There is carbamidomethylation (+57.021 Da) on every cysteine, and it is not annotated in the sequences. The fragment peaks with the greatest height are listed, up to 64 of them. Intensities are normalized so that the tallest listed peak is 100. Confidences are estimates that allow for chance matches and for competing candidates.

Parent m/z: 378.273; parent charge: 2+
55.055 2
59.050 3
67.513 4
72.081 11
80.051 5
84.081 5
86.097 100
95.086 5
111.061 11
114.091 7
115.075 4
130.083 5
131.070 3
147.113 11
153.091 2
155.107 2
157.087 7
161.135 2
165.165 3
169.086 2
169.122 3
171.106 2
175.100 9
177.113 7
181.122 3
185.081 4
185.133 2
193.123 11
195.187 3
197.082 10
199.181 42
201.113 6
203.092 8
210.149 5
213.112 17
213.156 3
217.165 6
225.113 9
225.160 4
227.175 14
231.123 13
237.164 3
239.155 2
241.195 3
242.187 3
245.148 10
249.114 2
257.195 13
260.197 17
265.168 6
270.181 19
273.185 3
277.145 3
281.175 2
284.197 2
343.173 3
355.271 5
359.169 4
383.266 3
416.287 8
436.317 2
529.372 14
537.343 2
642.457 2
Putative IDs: {"LLLGVLK": 0.95}
Mods: none
Formula: C37H70N8O8
Matched intensity: 49%
Precursor neutral mass: 754.531 Da
Peak annotations: 72.081 imm(V); 84.081 imm(K-NH3); 86.097 imm(L/I); 147.113 y1; 199.181 a2; 227.175 b2; 242.187 y2-H2O; 260.197 y2; 270.181 internal LGV; 284.197 internal LLG; 383.266 internal LLGV; 416.287 y4; 529.372 y5; 642.457 y6

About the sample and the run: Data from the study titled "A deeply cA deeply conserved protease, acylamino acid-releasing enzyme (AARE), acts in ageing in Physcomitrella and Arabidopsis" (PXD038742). Sample details: organism: Physcomitrella patens. Peptides were produced with trypsin as the protease. The instrument used was Q Exactive.